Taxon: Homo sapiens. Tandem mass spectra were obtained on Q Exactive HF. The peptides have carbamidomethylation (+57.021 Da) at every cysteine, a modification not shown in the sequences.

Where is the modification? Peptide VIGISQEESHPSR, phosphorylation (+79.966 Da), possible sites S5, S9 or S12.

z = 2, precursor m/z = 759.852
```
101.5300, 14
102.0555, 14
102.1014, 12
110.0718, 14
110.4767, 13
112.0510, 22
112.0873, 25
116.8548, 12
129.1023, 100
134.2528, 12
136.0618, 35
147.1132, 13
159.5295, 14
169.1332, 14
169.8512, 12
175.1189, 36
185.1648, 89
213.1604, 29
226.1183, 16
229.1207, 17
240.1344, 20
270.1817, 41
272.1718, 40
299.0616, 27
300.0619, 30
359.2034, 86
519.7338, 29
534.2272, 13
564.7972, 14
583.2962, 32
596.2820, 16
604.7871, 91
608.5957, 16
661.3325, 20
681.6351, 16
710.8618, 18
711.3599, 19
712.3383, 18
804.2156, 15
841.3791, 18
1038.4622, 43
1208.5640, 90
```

Answer: S5 (VIGIS[Phospho]QEESHPSR). Checked against y5+ at 583.2962, y6+ at 712.3383 and y7+ at 841.3791: S5 fits, no fit for S9. There is a fit between y3+ at 359.2034, y5+ at 583.2962 and y7+ at 841.3791 and S5, and none between y3+ at 359.2034, y5+ at 583.2962 and y7+ at 841.3791 and S12.

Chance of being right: 99%
Assignments: 175.1189: y1+ +R, 359.2034: y3+ +PS, 583.2962: y5+ +SH, 712.3383: y6+ +E, 841.3791: y7+ +E, 213.1604: b2+ +VI, 270.1817: b3+ +G, 1038.4622: y9-H3PO4+, 519.7338: y9-H3PO4++, 1208.5640: y11-H3PO4+, 604.7871: y11-H3PO4++, 661.3325: y12-H3PO4++, 185.1648: a2+, 710.8618: p-H3PO4++, 102.0555: immonium E, 110.0718: immonium H, 112.0873: immonium R-NH3, 711.3599: p-H3PO4++ 13C